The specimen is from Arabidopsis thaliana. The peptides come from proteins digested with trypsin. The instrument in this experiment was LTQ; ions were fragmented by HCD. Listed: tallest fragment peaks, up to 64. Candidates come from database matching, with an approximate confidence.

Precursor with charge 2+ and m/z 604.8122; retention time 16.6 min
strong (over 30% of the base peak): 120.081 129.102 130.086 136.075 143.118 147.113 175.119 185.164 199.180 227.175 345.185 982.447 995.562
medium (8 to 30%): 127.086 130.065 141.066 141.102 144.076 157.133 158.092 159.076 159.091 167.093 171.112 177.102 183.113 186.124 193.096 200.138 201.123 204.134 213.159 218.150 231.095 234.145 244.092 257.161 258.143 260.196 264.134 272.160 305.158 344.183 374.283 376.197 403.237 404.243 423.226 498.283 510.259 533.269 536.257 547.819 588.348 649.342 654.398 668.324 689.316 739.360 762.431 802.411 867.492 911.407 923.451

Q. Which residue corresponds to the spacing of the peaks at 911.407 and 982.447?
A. The match is alanine (A): gap 71.040, residue mass 71.037.

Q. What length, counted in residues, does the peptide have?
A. 11 residues in total.

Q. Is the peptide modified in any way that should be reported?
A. Yes - carbamidomethylation on D4.

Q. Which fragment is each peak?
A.
y1 +K 147.113
y3 +FE 423.226
y4 +S 510.259
y6 +SA 668.324
y7 +A 739.360
y8 +D(cam) 911.407
y9 +A 982.447
b2 +LI 227.175
y1-H2O 129.102
y1-NH3 130.086
y2-H2O 258.143
a2 199.180
imm. F 120.081

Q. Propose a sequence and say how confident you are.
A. {"LIAD(cam)ASASFEK": "good"}

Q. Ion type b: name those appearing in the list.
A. b2.

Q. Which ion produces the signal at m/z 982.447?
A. The ion y9 gives the peak at m/z 982.447; it corresponds to the last 9 residues (ADASASFEK), charge 1+.

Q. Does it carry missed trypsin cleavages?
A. No, none.